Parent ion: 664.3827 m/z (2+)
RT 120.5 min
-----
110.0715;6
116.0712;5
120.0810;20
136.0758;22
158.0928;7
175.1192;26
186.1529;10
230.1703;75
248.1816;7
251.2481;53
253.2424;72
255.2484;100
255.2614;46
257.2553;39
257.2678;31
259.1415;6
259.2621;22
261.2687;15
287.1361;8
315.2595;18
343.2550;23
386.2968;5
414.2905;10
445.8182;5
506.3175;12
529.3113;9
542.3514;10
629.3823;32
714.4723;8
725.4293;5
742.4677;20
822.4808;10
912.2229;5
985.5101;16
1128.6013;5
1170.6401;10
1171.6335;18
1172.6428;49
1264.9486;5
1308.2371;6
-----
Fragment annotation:
mz,ion
175.1192,y1 +R
985.5101,y8
343.2550,b1 +[TMT6plex]-L
414.2905,b2 +A
542.3514,b3 +Q
629.3823,b4 +S
742.4677,b5 +L
158.0928,y1-17
259.1415,y2-17
315.2595,a1
386.2968,a2
714.4723,a5
287.1361,internal AQS
120.0810,F immonium
136.0758,Y immonium
230.1703,tag ion
Top candidate: [TMT6plex]-LAQSLFYTR, confident, 99%
PTMs: a TMT 6/10/11-plex tag on the N-terminus
Calculated mass: 1326.7499 Da
Species: Cyprinodon variegatus
Neutral mass: 1326.751 Da
Residues the ladder does not order: F6-T8

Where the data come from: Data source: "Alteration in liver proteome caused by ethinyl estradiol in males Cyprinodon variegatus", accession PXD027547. The sample analysed here came from Cyprinodon variegatus. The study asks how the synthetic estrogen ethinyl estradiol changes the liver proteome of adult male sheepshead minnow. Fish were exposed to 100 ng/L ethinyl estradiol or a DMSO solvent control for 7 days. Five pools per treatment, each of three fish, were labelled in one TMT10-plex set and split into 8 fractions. The digesting enzyme was trypsin. Tandem mass spectra were obtained on LTQ Orbitrap Elite.